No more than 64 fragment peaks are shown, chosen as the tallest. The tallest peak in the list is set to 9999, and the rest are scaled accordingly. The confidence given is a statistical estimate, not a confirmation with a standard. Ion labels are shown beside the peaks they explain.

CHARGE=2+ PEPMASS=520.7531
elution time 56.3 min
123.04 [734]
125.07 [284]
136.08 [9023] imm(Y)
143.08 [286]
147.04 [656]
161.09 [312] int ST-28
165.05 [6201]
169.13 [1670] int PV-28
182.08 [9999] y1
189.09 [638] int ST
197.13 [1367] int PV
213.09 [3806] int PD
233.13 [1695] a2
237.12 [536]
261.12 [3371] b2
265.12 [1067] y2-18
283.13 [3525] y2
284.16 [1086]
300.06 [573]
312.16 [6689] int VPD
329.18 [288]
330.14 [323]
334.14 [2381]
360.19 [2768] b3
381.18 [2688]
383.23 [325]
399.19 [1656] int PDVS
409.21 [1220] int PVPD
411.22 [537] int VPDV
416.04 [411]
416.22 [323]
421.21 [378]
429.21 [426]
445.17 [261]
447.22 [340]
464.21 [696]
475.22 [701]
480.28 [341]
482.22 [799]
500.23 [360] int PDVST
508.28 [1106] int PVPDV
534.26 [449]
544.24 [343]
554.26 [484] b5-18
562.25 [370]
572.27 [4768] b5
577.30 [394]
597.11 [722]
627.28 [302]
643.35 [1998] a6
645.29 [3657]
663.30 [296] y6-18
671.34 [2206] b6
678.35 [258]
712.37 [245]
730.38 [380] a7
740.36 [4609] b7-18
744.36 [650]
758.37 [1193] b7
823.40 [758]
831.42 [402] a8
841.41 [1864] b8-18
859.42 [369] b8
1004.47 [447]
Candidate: YPVPDVSTY, probability 98%
Formula: C49H69N9O16 | Explained intensity: 70% | Bonds covered: 6 of 8 | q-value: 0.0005 | From protein: RNA-binding protein 10 (RBM10, P98175) | Residues: 564-572 | Observed mass: 1039.492 Da | Residues whose order the peaks leave open: Y1-P2, P4-D5

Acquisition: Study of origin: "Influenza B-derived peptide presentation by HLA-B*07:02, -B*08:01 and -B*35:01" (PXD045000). Taxonomy: Homo sapiens. Sample conditions: strain: C1R.B*35:01; material: B-lymphoblastoid cells; genotype: transfected with HLA-B*35:01; treatment: uninfected; extract: HLA class I peptides immunopurified with W6/32 antibody; fraction: pool 7. Was there a digestion step? No, the peptides were measured without protease treatment. Spectra from Q Exactive.